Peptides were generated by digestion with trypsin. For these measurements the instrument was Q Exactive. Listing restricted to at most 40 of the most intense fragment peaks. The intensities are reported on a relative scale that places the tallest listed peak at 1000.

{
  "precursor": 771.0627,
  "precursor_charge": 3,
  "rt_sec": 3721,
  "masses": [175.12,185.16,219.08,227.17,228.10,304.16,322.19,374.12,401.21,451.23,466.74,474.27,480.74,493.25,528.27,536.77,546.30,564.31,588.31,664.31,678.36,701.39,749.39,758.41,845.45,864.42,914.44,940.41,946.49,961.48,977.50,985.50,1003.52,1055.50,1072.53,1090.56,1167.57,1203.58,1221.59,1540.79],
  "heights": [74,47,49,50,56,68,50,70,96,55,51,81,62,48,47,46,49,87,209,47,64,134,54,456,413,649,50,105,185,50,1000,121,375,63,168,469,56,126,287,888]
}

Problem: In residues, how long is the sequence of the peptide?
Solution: 22 residues.

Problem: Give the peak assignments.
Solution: 977.50: b(9); 864.42: b(8); 758.41: y(7); 845.45: y(8); 1003.52: y(10); 1221.59: y(12); 588.31: y(5); 946.49: y(9); 1072.53: y(11)-18; 701.39: y(6); 1203.58: y(12)-18; 985.50: y(10)-18; 564.31: b(5); 474.27: y(4); 175.12: y(1); 304.16: y(2); 678.36: b(6); 480.74: b(9)-17^2+; 451.23: b(4); 749.39: b(7); 322.19: b(3); 227.17: internal LI; 546.30: b(5)-18; 219.08: internal MS; 493.25: y(10)-18^2+; 536.77: y(11)-18^2+

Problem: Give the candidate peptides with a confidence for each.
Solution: LAHEINADLIMSGTSGLNAVER
Reliability: 99%

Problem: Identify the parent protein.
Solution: Putative universal stress protein SAV1710 (SAV1710, Q99TF3), residues 100 to 121.

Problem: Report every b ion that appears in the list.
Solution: b3, b4, b5, b6, b7, b8 and b9.

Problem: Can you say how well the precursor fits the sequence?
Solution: Expected m/z 771.0619; deviation +1.1 ppm.

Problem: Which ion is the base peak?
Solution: The signal at m/z 977.50 is annotated b(9): the first 9 residues (LAHEINADL), charge 1+.